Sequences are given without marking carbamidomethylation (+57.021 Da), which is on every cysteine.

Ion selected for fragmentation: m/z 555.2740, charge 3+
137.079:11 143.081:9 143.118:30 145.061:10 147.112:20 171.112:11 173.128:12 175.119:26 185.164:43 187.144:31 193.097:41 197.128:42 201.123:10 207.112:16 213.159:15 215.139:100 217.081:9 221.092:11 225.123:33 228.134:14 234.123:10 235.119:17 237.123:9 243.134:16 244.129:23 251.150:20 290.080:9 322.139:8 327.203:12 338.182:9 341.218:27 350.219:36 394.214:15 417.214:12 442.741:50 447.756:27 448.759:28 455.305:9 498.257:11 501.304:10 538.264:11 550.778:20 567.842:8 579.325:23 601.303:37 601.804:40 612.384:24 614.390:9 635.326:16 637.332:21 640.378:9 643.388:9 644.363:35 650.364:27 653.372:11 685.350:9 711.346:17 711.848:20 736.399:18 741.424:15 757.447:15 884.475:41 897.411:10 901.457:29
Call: ELGYTSEPHAAVAYR, 99%
Calculated monoisotopic mass: 1662.8002 Da | Matched intensity: 37% | Bonds covered: 9 of 14 | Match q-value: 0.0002 | Protein match: Threonine synthase (thrC, P00934) | Species: Escherichia coli
Marked peaks: 175.119: y1+, 215.139: a2+, 225.123: b2-H2O+, 243.134: b2+, 322.139: int GYT, 338.182: y2+, 394.214: y7++, 442.741: y8++, 498.257: y9-H2O++, 550.778: y10++, 579.325: y5+, 601.303: y11++, 601.804: y11++ M+1, 650.364: y6+, 711.346: y13++, 711.848: y13++ M+1, 884.475: y8+

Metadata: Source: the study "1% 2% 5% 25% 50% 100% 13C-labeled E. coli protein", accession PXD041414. Taxonomy: Escherichia coli. Experimental condition: material: cells; medium: M9 minimal medium with glucose; extract: TCA-acetone protein extract, FASP tryptic digest; treatment: 13C-glucose labelling; dose: 5% 13C atom abundance. The digest was prepared with trypsin. Instrument = Orbitrap Fusion; fragmentation = HCD.